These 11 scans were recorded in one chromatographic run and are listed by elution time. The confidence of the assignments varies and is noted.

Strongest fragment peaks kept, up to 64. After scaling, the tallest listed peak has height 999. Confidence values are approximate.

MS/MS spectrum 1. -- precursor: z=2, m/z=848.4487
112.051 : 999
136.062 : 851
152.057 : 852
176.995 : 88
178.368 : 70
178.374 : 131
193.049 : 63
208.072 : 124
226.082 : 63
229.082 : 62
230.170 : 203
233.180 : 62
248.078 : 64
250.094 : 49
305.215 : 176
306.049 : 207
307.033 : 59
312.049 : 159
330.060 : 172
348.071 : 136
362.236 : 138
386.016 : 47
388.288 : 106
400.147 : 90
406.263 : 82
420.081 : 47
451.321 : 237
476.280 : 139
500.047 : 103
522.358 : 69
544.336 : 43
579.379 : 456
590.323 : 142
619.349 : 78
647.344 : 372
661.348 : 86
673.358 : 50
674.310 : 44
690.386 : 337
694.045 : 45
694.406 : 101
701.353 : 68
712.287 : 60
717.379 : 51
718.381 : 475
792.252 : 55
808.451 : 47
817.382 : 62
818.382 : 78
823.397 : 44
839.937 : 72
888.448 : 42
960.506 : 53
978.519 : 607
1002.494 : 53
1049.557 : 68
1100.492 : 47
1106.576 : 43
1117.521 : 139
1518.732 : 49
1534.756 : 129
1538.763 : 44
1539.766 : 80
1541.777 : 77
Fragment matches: 451.321 is y1 +K[+304.2071]; 522.358 is y2 +A; 579.379 is y3 +G; 694.406 is y4 +D; 808.451 is y5 +N; 978.519 is y7 +P[+15.9949]G; 1049.557 is y8 +A; 1106.576 is y9 +G; 362.236 is b1 +[+304.2071]-G; 476.280 is b2 +N; 590.323 is b3 +N; 647.344 is b4 +G; 718.381 is b5 +A; 888.448 is b7 +P[+15.9949]G; 1002.494 is b8 +N; 1117.521 is b9 +D; 960.506 is y7-H2O; 701.353 is b5-NH3; 1100.492 is b9-NH3; 619.349 is a4; 690.386 is a5; 839.937 is precursor-NH3(2+); 400.147 is internal P[+15.9949]GND; 305.215 is intact tag
Candidate sequences: {"[+304.2071]-GNNGAP[+15.9949]GNDGAK[+304.2071]": "75%", "other": "25%"}
Neutral mass: 1694.883 Da

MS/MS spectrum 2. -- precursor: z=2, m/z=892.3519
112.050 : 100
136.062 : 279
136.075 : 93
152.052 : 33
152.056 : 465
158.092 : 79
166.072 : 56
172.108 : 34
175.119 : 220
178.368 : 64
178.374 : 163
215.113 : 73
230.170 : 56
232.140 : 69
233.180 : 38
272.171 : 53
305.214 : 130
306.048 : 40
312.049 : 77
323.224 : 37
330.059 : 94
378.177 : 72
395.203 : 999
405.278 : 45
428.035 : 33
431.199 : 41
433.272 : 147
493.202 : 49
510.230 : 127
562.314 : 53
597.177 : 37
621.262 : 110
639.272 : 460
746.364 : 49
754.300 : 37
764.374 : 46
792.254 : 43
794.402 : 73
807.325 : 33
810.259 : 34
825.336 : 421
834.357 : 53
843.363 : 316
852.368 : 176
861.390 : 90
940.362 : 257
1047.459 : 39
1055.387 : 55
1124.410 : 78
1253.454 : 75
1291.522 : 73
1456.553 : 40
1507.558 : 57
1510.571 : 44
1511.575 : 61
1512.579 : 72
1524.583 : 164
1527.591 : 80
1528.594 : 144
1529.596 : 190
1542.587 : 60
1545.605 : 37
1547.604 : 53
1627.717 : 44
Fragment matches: 175.119 is y1 +R; 232.140 is y2 +G; 395.203 is y3 +Y; 510.230 is y4 +D; 639.272 is y5 +E; 754.300 is y6 +D; 825.336 is y7 +A; 940.362 is y8 +D; 1055.387 is y9 +D; 433.272 is b1 +[+304.2071]-Q; 562.314 is b2 +E; 158.092 is y1-NH3; 215.113 is y2-NH3; 378.177 is y3-NH3; 493.202 is y4-NH3; 621.262 is y5-H2O; 807.325 is y7-H2O; 1124.410 is y10-H3PO4; 1253.454 is y11-H3PO4; 746.364 is b4-H3PO4; 861.390 is b5-H3PO4; 1047.459 is b7-H3PO4; 1291.522 is b9-H3PO4; 405.278 is a1; 843.363 is precursor-H3PO4(2+); 136.075 is imm Y; 305.214 is intact tag
Candidate sequences: {"[+304.2071]-QES[+79.9663]DDADEDYGR": "99%"}
Calculated mass: 1782.6906 Da
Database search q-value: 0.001
Protein match: Nuclear ubiquitous casein and cyclin-dependent kinase substrate 1 (Nucks1, Q80XU3)
Neutral mass: 1782.689 Da

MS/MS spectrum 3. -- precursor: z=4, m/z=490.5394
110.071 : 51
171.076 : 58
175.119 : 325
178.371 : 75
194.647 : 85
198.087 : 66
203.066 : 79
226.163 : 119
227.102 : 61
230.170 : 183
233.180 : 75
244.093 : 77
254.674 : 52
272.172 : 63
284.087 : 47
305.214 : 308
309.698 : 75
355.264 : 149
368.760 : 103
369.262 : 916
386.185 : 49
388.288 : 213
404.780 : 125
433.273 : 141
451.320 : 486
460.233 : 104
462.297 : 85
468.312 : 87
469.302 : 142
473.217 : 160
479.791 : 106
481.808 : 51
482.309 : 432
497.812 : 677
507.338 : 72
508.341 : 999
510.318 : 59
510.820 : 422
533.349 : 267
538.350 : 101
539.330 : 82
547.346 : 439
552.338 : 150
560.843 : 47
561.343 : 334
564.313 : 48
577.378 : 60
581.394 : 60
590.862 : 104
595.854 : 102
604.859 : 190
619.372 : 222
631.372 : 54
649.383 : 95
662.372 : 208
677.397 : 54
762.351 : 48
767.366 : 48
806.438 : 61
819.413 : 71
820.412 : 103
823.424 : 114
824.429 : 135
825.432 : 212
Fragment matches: 451.320 is y1 +K[+304.2071]; 226.163 is y1(2+); 508.341 is y2 +G; 254.674 is y2(2+); 369.262 is b1(2+) +[+304.2071]-K[+304.2071]; 482.309 is b3(2+) +PE; 510.820 is b4(2+) +G; 561.343 is b5(2+) +T; 604.859 is b6(2+) +S; 662.372 is b7(2+) +N[+0.9840]; 619.372 is y3-NH3; 552.338 is b5-H2O(2+); 595.854 is b6-H2O(2+); 203.066 is internal SN[+0.9840]; 227.102 is internal PE; 244.093 is internal N[+0.9840]Q; 305.214 is intact tag
Candidate sequences: {"[+304.2071]-K[+304.2071]PEGTSN[+0.9840]QGK[+304.2071]": "85%", "other": "15%"}
Calculated mass: 1958.1254 Da
Protein match: Ribosome-binding protein 1 (Rrbp1, Q99PL5)
Neutral mass: 1958.128 Da

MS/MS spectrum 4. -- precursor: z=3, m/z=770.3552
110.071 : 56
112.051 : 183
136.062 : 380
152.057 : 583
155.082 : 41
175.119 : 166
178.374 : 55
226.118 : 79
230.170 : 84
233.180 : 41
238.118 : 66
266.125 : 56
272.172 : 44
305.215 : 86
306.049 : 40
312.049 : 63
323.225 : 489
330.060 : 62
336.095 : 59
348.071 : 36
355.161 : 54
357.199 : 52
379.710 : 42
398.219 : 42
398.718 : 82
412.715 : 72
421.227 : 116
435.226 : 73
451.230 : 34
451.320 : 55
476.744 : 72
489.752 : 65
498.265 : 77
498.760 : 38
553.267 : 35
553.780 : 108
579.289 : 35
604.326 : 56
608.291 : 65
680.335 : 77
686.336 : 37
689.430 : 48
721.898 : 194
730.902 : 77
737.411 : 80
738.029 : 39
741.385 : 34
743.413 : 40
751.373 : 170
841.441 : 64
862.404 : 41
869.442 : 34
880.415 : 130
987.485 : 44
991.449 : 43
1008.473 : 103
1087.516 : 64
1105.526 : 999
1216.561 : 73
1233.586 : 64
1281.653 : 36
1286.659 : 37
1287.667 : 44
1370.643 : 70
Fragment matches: 175.119 is y1 +R; 451.230 is y3 +FE; 226.118 is y3(2+); 579.289 is y4 +Q; 680.335 is y5 +T; 751.373 is y6 +A; 880.415 is y7 +E; 1008.473 is y8 +Q; 1105.526 is y9 +P; 553.267 is y9(2+); 1233.586 is y10 +Q; 1370.643 is y11 +H; 862.404 is y7-H2O; 991.449 is y8-NH3; 1087.516 is y9-H2O; 1216.561 is y10-NH3; 608.291 is y10-H2O(2+); 841.441 is b6-H3PO4; 489.752 is b7-H3PO4(2+); 553.780 is b8-H3PO4(2+); 336.095 is internal GT[+79.9663]P; 355.161 is internal PQE; 110.071 is imm H; 305.215 is intact tag
Candidate sequences: {"[+304.2071]-PGT[+79.9663]PSDHQPQEATQFER": "55%", "[+304.2071]-PGTPS[+79.9663]DHQPQEATQFER": "45%"}
Protein match: GRB10-interacting GYF protein 2 (Gigyf2, Q6Y7W8)
Neutral mass: 2308.044 Da

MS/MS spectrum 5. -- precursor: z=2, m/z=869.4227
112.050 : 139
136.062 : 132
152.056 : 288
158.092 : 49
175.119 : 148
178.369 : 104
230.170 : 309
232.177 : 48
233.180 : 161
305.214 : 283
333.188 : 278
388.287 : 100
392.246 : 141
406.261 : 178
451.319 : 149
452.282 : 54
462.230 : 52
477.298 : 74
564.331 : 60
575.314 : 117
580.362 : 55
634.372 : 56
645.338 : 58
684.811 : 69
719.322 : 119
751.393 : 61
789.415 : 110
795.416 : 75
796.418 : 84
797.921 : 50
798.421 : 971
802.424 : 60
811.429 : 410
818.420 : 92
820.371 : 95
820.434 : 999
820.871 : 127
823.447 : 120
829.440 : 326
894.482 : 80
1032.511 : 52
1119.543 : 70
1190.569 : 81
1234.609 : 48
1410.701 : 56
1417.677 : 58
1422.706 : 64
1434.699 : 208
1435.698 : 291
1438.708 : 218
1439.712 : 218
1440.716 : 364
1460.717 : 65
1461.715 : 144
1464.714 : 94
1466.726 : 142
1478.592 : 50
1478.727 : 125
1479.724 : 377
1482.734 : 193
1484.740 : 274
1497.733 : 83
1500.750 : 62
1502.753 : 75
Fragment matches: 175.119 is y1 +R; 333.188 is y3 +GT; 462.230 is y4 +E; 575.314 is y5 +L; 406.261 is b1 +[+304.2071]-T; 477.298 is b2 +A; 564.331 is b3 +S; 795.416 is b6 +GSS; 894.482 is b7 +V; 158.092 is y1-NH3; 305.214 is intact tag; 796.418 is b6 M+1
Candidate sequences: {"[+304.2071]-TASGSSVTS[+79.9663]LEGTR selected as M+1": "65%", "[+304.2071]-TASGSSVT[+79.9663]SLEGTR selected as M+1": "25%"}
Protein match: Protein NDRG1 (Ndrg1, Q62433)
Neutral mass: 1736.831 Da (M+1 peak)

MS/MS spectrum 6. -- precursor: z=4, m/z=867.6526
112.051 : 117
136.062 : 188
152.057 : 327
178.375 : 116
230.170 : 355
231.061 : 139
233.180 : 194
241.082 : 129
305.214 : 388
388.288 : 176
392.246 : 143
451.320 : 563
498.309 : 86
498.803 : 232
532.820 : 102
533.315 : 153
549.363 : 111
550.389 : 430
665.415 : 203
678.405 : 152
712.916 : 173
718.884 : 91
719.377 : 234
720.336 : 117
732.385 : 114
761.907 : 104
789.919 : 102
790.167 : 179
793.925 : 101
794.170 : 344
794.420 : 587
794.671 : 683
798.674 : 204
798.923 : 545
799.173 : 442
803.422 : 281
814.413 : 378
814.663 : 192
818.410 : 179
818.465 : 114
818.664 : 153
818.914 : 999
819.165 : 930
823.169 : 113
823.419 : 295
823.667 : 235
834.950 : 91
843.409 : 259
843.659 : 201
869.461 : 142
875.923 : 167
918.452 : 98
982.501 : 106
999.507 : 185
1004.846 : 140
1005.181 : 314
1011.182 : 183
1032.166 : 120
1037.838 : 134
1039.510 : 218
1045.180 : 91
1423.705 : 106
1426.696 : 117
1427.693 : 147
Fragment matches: 451.320 is y1 +K[+304.2071]; 550.389 is y2 +V; 665.415 is y3 +D; 549.363 is y4(2+) +K[+304.2071]; 678.405 is y6(2+) +EE; 761.907 is y7(2+) +S[+79.9663]; 392.246 is b1 +[+304.2071]-S; 498.309 is b4(2+) +GK[+304.2071]N; 712.916 is y7-H3PO4(2+); 834.950 is y9-H3PO4(2+); 918.452 is y10-H3PO4(2+); 532.820 is b5-H3PO4(2+); 718.884 is b8-H3PO4(2+); 305.214 is intact tag
Candidate sequences: {"[+304.2071]-SGK[+304.2071]NS[+79.9663]QEDS[+79.9663]EDS[+79.9663]EEK[+304.2071]DVK[+304.2071]": "98%"}
Calculated mass: 3466.5937 Da
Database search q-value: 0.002
Protein match: Nuclear ubiquitous casein and cyclin-dependent kinase substrate 1 (Nucks1, Q80XU3)
Neutral mass: 3466.581 Da

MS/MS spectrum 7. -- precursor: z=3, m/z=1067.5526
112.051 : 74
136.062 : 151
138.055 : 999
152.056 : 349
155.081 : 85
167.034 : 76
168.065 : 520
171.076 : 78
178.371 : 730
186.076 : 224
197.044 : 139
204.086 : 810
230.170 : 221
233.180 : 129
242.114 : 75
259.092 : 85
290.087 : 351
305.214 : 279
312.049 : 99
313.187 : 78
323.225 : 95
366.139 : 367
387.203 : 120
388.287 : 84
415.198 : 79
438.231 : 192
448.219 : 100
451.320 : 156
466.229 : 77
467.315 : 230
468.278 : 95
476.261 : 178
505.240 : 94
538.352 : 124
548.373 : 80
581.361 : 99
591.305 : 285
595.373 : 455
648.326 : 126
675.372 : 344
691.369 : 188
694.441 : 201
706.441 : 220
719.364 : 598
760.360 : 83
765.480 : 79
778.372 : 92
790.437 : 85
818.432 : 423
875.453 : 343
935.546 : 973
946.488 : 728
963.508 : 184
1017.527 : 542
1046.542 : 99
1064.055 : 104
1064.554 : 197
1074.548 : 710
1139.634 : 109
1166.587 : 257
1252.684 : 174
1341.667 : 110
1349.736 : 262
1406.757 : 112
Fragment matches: none
Candidate sequences: none found
Neutral mass: 3199.636 Da

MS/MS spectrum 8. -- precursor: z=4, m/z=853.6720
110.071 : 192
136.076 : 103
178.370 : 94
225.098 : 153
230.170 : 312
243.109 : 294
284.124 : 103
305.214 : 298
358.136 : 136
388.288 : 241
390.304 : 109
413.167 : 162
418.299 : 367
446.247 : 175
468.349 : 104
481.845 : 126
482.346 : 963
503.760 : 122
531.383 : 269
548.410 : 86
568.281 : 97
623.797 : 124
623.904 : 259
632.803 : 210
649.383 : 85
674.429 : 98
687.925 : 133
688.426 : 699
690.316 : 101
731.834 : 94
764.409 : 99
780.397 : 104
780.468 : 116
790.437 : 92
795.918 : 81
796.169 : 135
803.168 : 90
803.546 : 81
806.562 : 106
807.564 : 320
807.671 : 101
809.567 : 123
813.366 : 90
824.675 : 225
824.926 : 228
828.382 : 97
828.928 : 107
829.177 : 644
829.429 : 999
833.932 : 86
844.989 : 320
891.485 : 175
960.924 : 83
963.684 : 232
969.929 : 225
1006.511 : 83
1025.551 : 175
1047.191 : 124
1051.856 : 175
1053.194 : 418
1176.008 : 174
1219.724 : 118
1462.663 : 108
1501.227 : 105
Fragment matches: 243.109 is y2 +HS; 358.136 is y3 +D; 790.437 is y4 +K[+304.2071]; 891.485 is y5 +T; 446.247 is y5(2+); 1006.511 is y6 +D; 503.760 is y6(2+); 568.281 is y7(2+) +E; 632.803 is y8(2+) +E; 690.316 is y9(2+) +D; 418.299 is b1 +[+304.2071]-L; 531.383 is b2 +L; 963.684 is b3 +K[+304.2071]; 482.346 is b3(2+); 623.904 is b6(2+) +PGE; 688.426 is b7(2+) +E; 780.468 is b9(2+) +PS; 844.989 is b10(2+) +E; 225.098 is y2-H2O; 623.797 is y8-H2O(2+); 1462.663 is y10-H3PO4; 731.834 is y10-H3PO4(2+); 813.366 is y11-H3PO4(2+); 969.929 is y14-H3PO4(2+); 1176.008 is y18-H3PO4(2+); 1025.551 is b13-H3PO4(2+); 390.304 is a1; 829.177 is precursor-H3PO4(4+); 284.124 is internal PGE; 413.167 is internal PGEE; 649.383 is internal DTK[+304.2071]; 764.409 is internal DTK[+304.2071]D; 110.071 is imm H; 136.076 is imm Y; 305.214 is intact tag; 829.429 is precursor-H3PO4(4+) M+1
Candidate sequences: {"[+304.2071]-LLK[+304.2071]PGEEPSEYT[+79.9663]DEEDTK[+304.2071]DHS": "99%"}
Calculated mass: 3410.6588 Da
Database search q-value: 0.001
Protein match: Membrane-associated progesterone receptor component 2 (Pgrmc2, Q80UU9)
Neutral mass: 3410.659 Da

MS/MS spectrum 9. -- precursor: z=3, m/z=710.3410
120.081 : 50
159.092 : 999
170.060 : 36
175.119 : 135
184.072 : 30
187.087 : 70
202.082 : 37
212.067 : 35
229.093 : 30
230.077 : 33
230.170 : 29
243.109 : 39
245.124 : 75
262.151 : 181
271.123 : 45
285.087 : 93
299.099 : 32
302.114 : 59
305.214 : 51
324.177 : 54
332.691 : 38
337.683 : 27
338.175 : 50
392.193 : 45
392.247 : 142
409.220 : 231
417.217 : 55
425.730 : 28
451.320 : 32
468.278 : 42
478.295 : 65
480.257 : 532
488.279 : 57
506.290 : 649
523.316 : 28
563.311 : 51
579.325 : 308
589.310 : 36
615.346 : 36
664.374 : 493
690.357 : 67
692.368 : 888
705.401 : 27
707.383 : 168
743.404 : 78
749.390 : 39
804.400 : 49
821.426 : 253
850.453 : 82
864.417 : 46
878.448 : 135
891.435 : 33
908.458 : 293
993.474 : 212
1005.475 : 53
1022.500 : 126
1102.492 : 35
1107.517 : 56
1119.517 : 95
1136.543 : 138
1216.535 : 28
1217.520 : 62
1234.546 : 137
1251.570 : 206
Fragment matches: 175.119 is y1 +R; 262.151 is y2 +S; 409.220 is y3 +F; 480.257 is y4 +A; 579.325 is y5 +V; 707.383 is y6 +Q; 821.426 is y7 +N; 908.458 is y8 +S; 1022.500 is y9 +N; 1136.543 is y10 +N; 1251.570 is y11 +D; 392.247 is b1 +[+304.2071]-S; 506.290 is b2 +N; 692.368 is b3 +W; 878.448 is b4 +W; 993.474 is b5 +D; 1107.517 is b6 +N; 245.124 is y2-NH3; 392.193 is y3-NH3; 690.357 is y6-NH3; 804.400 is y7-NH3; 891.435 is y8-NH3; 1005.475 is y9-NH3; 1119.517 is y10-NH3; 1234.546 is y11-NH3; 488.279 is b2-H2O; 478.295 is a2; 664.374 is a3; 850.453 is a4; 184.072 is internal NS-H2O; 202.082 is internal NS; 229.093 is internal NN; 230.077 is internal DN; 243.109 is internal NQ; 302.114 is internal WD; 120.081 is imm F; 159.092 is imm W; 305.214 is intact tag
Candidate sequences: {"[+304.2071]-SNWWDNNSNQVAFSR": "99%"}
Calculated mass: 2128.0047 Da
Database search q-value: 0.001
Neutral mass: 2128.001 Da

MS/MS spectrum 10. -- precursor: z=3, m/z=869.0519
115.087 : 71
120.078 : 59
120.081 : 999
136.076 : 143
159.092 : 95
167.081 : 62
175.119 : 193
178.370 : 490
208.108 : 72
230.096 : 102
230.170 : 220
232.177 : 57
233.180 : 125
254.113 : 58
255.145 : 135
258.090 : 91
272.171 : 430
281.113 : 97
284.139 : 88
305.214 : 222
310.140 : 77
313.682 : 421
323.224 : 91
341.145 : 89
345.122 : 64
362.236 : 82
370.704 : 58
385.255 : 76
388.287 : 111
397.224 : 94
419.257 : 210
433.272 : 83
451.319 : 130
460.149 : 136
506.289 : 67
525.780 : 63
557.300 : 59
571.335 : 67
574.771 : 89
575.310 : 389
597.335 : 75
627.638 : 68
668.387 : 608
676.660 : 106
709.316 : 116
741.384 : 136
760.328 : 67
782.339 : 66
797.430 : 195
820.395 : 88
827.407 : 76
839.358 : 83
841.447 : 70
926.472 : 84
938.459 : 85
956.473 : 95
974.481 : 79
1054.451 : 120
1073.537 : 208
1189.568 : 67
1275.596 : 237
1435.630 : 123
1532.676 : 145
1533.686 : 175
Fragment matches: 175.119 is y1 +R; 272.171 is y2 +P; 385.255 is y3 +L; 571.335 is y4 +W; 668.387 is y5 +P; 797.430 is y6 +E; 926.472 is y7 +E; 1073.537 is y8 +F; 1275.596 is y10 +SD; 1435.630 is y11 +C[+57.0215]; 1532.676 is y12 +P; 362.236 is b1 +[+304.2071]-G; 419.257 is b2 +G; 506.289 is b3 +S; 255.145 is y2-NH3; 709.316 is y11-H2O(2+); 575.310 is b4-H3PO4; 839.358 is b6-H2O; 974.481 is b8-H3PO4; 1054.451 is b8-H2O; 230.096 is internal PC[+57.0215]-CO; 258.090 is internal PC[+57.0215]; 284.139 is internal PW; 345.122 is internal SPC[+57.0215]; 397.224 is internal PWL; 460.149 is internal PC[+57.0215]SD; 120.081 is imm F; 159.092 is imm W; 305.214 is intact tag; 1533.686 is y12 M+1
Candidate sequences: {"[+304.2071]-GGSS[+79.9663]PSQSPC[+57.0215]SDFEEPWLPR selected as M+1": "95%"}
Calculated mass: 2603.1324 Da
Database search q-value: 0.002
Protein match: NHS-like protein 1 (Nhsl1, Q8CAF4)
Neutral mass: 2604.134 Da (M+1 peak)

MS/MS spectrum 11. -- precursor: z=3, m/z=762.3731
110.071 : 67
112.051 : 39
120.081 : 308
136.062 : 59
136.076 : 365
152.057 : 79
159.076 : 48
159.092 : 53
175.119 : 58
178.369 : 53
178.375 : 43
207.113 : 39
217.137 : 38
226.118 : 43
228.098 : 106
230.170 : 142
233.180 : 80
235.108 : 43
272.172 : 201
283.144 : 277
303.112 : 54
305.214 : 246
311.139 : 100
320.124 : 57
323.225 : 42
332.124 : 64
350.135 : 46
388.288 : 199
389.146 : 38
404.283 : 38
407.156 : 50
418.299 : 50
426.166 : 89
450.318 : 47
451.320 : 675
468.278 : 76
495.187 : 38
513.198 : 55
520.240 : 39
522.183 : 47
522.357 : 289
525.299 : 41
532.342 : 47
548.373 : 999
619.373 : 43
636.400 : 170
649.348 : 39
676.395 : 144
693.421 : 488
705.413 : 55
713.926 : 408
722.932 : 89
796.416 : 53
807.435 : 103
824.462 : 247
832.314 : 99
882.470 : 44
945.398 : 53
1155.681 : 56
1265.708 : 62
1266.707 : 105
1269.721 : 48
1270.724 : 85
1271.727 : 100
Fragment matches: 451.320 is y1 +K[+304.2071]; 522.357 is y2 +A; 636.400 is y3 +N; 693.421 is y4 +G; 824.462 is y5 +M; 311.139 is b2 +YF; 426.166 is b3 +D; 513.198 is b4 +S; 832.314 is b7 +FGD; 945.398 is b8 +L; 619.373 is y3-NH3; 676.395 is y4-NH3; 807.435 is y5-NH3; 495.187 is b4-H2O; 283.144 is a2; 159.076 is internal SA; 207.113 is internal SF-CO; 235.108 is internal SF; 303.112 is internal MGN; 320.124 is internal FGD; 332.124 is internal FDS-H2O; 350.135 is internal FDS; 407.156 is internal DSFG; 120.081 is imm F; 136.076 is imm Y; 305.214 is intact tag
Candidate sequences: {"YFDSFGDLSSASAIMGNAK[+304.2071]": "99%"}
Calculated mass: 2284.1006 Da
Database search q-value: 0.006
Neutral mass: 2284.097 Da

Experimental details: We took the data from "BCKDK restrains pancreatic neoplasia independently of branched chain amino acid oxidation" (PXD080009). Taxon: Mus musculus. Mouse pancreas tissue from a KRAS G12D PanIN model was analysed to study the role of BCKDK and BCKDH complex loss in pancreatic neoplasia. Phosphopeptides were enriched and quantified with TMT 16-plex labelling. The sample: material: pancreas tissue; extract: phosphopeptide enrichment (Fe-NTA). Proteins were proteolysed with trypsin. For these measurements the instrument was Orbitrap Fusion Lumos and fragmentation was done by HCD.